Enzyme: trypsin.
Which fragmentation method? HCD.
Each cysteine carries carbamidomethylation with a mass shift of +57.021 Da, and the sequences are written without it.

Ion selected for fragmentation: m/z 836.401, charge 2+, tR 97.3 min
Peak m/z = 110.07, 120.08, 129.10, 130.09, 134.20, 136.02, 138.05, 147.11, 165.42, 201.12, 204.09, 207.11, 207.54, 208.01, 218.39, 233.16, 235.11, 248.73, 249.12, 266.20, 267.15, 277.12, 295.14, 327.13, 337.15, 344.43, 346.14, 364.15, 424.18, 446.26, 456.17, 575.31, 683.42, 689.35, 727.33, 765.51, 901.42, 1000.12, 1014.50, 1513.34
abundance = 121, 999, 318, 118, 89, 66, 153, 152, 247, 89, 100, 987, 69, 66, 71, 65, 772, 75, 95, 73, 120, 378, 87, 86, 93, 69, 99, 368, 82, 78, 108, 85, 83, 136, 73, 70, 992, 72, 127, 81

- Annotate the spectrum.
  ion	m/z
y1	147.11
y4	446.26
y6	689.35
y8	901.42
y9	1014.50
b2	235.11
b3	364.15
y1-H2O	129.10
y1-NH3	130.09
b3-H2O	346.14
a2	207.11
int(FE-CO)	249.12
int(FF-CO)	267.15
int(FE)	277.12
int(FF)	295.14
int(PDN)	327.13
int(FEF)	424.18
int(PDNE)	456.17
immonium F	120.08

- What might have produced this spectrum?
  * SFEFFLPDNEEGLK, 99%

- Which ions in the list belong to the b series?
  b2 and b3.

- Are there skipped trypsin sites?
  Count: 0.

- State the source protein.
  6-phosphofructo-2-kinase/fructose-2,6-bisphosphatase 4 (Pfkfb4, Q6DTY7), residues 88 to 101.